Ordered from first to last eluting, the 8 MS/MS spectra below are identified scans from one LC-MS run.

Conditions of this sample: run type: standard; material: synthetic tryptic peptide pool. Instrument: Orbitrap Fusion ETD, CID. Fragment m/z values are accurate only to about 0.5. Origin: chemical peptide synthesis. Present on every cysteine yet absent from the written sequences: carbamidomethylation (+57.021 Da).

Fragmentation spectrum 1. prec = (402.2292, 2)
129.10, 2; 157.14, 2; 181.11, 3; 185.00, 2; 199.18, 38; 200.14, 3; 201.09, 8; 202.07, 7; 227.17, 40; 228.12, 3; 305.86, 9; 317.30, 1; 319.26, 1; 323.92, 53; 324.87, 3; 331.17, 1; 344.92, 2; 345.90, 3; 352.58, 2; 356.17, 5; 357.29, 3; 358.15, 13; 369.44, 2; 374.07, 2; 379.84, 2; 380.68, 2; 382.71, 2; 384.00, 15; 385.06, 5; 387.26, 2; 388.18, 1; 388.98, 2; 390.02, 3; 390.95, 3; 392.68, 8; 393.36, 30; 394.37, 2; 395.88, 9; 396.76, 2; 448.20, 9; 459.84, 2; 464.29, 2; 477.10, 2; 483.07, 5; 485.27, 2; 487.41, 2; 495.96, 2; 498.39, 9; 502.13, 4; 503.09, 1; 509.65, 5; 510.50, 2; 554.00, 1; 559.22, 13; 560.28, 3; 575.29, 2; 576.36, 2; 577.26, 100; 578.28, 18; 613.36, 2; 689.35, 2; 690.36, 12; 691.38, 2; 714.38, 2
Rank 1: ILEEKTA [0.99]
Mods: none; Monoisotopic mass: 802.4436 Da; Matched intensity: 56%; Termini: one end was not made by the enzyme
Fragment assignments: 448.20 y4 | 577.26 y5 | 690.36 y6 | 227.17 b2 | 356.17 b3 | 714.38 b6 | 358.15 b6++ | 559.22 y5-H2O | 199.18 a2 | 393.36 parent-H2O++ | 578.28 y5 13C | 691.38 y6 13C

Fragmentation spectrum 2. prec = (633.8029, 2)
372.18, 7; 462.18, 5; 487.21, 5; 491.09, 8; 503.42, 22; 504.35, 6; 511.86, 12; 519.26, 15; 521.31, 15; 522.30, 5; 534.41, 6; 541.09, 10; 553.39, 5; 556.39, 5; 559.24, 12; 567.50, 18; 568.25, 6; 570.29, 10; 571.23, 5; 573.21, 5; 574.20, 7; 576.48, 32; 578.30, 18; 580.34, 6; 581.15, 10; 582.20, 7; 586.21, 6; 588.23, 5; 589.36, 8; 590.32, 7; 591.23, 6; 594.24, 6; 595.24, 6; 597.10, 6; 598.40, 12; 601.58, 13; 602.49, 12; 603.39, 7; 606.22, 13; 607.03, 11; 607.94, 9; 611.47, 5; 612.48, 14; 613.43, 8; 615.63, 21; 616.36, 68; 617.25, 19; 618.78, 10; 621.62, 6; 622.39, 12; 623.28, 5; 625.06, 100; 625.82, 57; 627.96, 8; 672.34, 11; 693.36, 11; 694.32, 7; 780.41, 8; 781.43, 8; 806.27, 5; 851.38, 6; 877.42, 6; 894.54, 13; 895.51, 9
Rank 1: DEQNSGDVFKK [0.99]
Mods: none; Monoisotopic mass: 1265.5888 Da; Matched intensity: 28%; Termini: one end was not made by the enzyme
Fragment assignments: 521.31 y4 | 693.36 y6 | 780.41 y7 | 894.54 y8 | 511.86 y9++ | 576.48 y10++ | 487.21 b4 | 574.20 b5 | 877.42 y8-NH3 | 625.06 parent-H2O++ | 522.30 y4 13C | 895.51 y8 13C

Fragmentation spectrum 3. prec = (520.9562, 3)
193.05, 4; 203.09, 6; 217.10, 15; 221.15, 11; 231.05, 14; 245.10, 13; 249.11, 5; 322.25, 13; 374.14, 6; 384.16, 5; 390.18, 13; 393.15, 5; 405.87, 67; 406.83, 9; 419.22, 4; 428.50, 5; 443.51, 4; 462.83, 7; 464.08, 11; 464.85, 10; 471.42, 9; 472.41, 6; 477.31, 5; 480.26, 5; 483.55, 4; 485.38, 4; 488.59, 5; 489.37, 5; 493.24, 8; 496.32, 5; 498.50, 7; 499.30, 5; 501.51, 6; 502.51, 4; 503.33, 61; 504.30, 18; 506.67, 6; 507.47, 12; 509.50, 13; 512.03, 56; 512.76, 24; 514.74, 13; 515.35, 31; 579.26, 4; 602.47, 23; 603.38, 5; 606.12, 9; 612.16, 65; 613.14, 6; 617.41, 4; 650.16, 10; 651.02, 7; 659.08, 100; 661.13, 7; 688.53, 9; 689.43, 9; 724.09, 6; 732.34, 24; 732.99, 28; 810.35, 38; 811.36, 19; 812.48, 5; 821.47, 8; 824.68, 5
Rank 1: PFINKASNSVLQSR [0.99]
Mods: none; Monoisotopic mass: 1559.8420 Da; Matched intensity: 35%; Termini: one end was not made by the enzyme
Fragment assignments: 390.18 y3 | 503.33 y4 | 689.43 y6 | 659.08 y12++ | 732.34 y13++ | 245.10 b2 | 480.26 b9++ | 485.38 y4-H2O | 471.42 b9-H2O++ | 217.10 a2 | 602.47 y5 or y11++ | 515.35 parent-H2O+++ | 504.30 y4 13C

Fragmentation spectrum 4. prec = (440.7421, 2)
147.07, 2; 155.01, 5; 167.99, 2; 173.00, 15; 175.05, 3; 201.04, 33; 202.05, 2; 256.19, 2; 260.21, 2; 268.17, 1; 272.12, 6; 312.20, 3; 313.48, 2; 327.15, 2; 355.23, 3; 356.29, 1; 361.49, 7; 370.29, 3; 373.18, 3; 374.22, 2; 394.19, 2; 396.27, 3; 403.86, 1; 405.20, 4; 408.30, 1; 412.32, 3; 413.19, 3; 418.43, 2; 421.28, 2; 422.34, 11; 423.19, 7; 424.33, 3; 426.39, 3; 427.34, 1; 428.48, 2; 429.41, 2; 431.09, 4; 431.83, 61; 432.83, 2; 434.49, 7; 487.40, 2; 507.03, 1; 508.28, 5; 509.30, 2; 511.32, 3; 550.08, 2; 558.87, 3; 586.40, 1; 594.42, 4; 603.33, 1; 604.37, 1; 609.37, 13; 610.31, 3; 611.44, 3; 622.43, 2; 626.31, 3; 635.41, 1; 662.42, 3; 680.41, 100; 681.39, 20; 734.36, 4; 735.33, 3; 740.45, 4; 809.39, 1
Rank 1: AEATFTLK [0.99]
Mods: none; Monoisotopic mass: 879.4702 Da; Matched intensity: 68%; Termini: one end was not made by the enzyme
Fragment assignments: 260.21 y2 | 508.28 y4 | 609.37 y5 | 680.41 y6 | 405.20 y7++ | 201.04 b2 | 272.12 b3 | 373.18 b4 | 734.36 b7 | 662.42 y6-H2O | 355.23 b4-H2O | 173.00 a2 | 431.83 parent-H2O++ | 509.30 y4 13C | 610.31 y5 13C | 681.39 y6 13C

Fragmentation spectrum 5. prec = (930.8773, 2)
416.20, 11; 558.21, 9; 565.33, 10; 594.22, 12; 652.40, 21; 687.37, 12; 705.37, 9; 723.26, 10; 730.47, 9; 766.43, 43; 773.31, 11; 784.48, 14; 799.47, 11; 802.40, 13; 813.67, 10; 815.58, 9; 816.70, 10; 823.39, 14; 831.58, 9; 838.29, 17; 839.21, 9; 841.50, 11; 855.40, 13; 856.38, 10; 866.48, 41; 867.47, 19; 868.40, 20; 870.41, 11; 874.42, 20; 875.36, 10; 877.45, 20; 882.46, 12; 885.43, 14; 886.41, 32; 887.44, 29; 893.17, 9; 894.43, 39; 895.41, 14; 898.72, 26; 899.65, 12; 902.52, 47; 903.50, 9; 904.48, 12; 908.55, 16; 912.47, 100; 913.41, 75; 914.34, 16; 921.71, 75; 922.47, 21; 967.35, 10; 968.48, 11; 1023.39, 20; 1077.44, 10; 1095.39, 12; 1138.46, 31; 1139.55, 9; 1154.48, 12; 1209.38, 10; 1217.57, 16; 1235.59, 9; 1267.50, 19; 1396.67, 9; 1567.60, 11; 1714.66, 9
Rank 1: SFDDEEDEQNSGDVFK [0.99]
Mods: none; Monoisotopic mass: 1859.7333 Da; Matched intensity: 35%; Termini: one end was not made by the enzyme
Fragment assignments: 565.33 y5 | 652.40 y6 | 766.43 y7 | 894.43 y8 | 1023.39 y9 | 1138.46 y10 | 1267.50 y11 | 1396.67 y12 | 594.22 b5 | 723.26 b6 | 838.29 b7 | 967.35 b8 | 1095.39 b9 | 1209.38 b10 | 1567.60 b14 | 1714.66 b15 | 877.45 y8-NH3 | 1077.44 b9-H2O | 921.71 parent-H2O++ | 839.21 b7 13C | 895.41 y8 13C | 1139.55 y10 13C

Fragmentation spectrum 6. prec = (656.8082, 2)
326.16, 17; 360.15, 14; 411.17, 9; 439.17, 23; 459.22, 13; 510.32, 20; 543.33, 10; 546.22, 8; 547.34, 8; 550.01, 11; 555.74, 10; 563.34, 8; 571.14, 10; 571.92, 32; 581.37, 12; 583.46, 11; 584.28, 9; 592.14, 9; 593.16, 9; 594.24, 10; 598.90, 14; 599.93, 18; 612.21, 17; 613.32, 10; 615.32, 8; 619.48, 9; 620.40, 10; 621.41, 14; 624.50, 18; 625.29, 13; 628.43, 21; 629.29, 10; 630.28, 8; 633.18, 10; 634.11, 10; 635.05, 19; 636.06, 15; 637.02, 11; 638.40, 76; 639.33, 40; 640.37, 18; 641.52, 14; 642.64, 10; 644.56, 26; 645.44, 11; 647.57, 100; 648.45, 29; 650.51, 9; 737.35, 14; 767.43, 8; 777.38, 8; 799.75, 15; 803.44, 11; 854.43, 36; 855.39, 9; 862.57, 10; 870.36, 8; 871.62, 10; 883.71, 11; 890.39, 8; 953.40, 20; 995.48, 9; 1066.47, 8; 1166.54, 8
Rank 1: DMLVSQESFEK [0.99]
Mods: none; Monoisotopic mass: 1311.6017 Da; Matched intensity: 32%; Termini: one end was not made by the enzyme
Fragment assignments: 510.32 y4 | 639.33 y5 | 767.43 y6 | 854.43 y7 | 953.40 y8 | 1066.47 y9 | 360.15 b3 | 459.22 b4 | 546.22 b5 | 803.44 b7 | 890.39 b8 | 1166.54 b10 | 647.57 parent-H2O++ | 640.37 y5 13C | 855.39 y7 13C

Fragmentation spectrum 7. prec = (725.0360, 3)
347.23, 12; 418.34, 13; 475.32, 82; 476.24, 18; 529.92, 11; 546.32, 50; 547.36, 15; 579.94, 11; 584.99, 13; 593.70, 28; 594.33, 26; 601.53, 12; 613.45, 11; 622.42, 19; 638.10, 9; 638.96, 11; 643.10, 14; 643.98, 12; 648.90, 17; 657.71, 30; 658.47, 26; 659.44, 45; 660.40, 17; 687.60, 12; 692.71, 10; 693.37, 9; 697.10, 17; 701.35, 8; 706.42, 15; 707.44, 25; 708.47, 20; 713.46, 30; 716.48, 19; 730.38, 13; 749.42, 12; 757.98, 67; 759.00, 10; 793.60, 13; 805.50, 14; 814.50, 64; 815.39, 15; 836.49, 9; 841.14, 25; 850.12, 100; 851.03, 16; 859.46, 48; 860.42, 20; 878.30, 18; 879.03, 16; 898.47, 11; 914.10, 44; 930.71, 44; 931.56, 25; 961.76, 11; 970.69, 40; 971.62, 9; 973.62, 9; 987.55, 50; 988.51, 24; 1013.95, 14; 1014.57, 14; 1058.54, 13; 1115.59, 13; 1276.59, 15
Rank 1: LDLRDN[Deamidated]GLCGAGAEALAGALSK [0.90]
Mods: deamidation on N6; Monoisotopic mass: 2172.0845 Da; Matched intensity: 66%
Fragment assignments: 347.23 y3 | 418.34 y4 | 475.32 y5 | 546.32 y6 | 659.44 y7 | 730.38 y8 | 859.46 y9 | 930.71 y10 | 987.55 y11 | 898.47 b8 | 593.70 b11++ | 622.42 b12++ | 757.98 b15++ | 814.50 b16++ | 850.12 b17++ | 914.10 b19++ | 970.69 b20++ | 1013.95 b21++ | 584.99 b11-H2O++ | 805.50 b16-H2O++ | 529.92 y12++ or b9++ | 613.45 b12-H2O++ or b5 | 713.46 b14-H2O++ or y8-NH3 | 1058.54 b9 or y12 | 1115.59 y13 or b10 | 476.24 y5 13C | 547.36 y6 13C | 660.40 y7 13C | 860.42 y9 13C | 931.56 y10 13C | 988.51 y11 13C

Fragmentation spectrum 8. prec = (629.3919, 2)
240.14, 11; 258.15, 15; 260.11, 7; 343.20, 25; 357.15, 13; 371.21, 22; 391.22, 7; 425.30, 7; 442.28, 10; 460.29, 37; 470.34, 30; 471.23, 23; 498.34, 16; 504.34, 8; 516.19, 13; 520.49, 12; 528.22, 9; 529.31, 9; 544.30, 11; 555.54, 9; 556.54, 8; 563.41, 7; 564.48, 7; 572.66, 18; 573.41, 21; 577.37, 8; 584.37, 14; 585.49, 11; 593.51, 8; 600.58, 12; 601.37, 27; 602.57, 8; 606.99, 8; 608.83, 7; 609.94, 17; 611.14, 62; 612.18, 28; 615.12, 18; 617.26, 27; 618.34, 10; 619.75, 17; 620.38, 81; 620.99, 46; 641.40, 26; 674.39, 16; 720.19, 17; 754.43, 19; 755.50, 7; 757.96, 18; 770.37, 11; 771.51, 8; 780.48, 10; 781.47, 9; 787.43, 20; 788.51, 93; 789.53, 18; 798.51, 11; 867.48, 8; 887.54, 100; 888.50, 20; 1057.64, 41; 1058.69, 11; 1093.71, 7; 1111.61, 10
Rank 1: LSGLVNTISILK [0.99]
Mods: none; Monoisotopic mass: 1256.7704 Da; Matched intensity: 50%; Termini: one end was not made by the enzyme
Fragment assignments: 260.11 y2 | 460.29 y4 | 573.41 y5 | 674.39 y6 | 788.51 y7 | 887.54 y8 | 1057.64 y10 | 529.31 y10++ | 258.15 b3 | 371.21 b4 | 470.34 b5 | 584.37 b6 | 798.51 b8 | 1111.61 b11 | 240.14 b3-H2O | 780.48 b8-H2O | 867.48 b9-H2O | 1093.71 b11-H2O | 343.20 a4 | 442.28 a5 or y4-H2O | 620.38 parent-H2O++ | 789.53 y7 13C | 888.50 y8 13C | 1058.69 y10 13C